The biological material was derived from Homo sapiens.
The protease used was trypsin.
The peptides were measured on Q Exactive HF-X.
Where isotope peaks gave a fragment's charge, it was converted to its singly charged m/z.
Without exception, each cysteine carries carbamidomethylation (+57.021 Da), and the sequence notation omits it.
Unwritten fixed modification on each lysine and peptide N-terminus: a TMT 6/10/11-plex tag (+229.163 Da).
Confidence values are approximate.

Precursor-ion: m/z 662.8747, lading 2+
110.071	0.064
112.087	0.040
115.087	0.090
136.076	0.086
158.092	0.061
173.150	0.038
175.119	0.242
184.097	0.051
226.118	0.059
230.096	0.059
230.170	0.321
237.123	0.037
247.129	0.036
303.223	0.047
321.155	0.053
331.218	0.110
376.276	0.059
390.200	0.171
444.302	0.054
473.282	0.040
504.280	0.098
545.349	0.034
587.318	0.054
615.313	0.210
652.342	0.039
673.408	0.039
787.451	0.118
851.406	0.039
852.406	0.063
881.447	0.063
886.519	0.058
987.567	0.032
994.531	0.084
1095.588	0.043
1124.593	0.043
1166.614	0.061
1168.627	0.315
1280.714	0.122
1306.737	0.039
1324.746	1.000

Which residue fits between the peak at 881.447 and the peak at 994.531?
The residue matching the gap of 113.084 is leucine or isoleucine (L/I), residue mass 113.084.

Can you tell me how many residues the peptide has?
The peptide is 10 residues long.

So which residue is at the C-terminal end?
R, that is, arginine.

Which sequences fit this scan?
{"TLTQGGVTYR": "high, 99%"}

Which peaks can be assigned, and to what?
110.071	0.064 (?)
112.087	0.040 (Imm-R-NH3)
115.087	0.090 (?)
136.076	0.086 (Imm-Y)
158.092	0.061 (y1-NH3)
173.150	0.038 (?)
175.119	0.242 (y1)
184.097	0.051 (?)
226.118	0.059 (?)
230.096	0.059 (?)
230.170	0.321 (intact tag)
237.123	0.037 (?)
247.129	0.036 (?)
303.223	0.047 (a1)
321.155	0.053 (y2-NH3)
331.218	0.110 (b1)
376.276	0.059 (?)
390.200	0.171 (?)
444.302	0.054 (b2)
473.282	0.040 (?)
504.280	0.098 (?)
545.349	0.034 (b3)
587.318	0.054 (?)
615.313	0.210 (?)
652.342	0.039 (y6)
673.408	0.039 (b4)
787.451	0.118 (b6)
851.406	0.039 (?)
852.406	0.063 (?)
881.447	0.063 (y8)
886.519	0.058 (b7)
987.567	0.032 (b8)
994.531	0.084 (y9)
1095.588	0.043 (?)
1124.593	0.043 (?)
1166.614	0.061 (?)
1168.627	0.315 (?)
1280.714	0.122 (?)
1306.737	0.039 (?)
1324.746	1.000 (parent)

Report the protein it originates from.
Four and a half LIM domains protein 3 (FHL3, Q13643), residues 168 to 177.

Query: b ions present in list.
b1, b2, b3, b4, b6, b7 and b8.

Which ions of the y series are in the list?
y1, y6, y8 and y9.

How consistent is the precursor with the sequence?
The theoretical value, m/z 662.8748, yields a relative error of -0.1 ppm.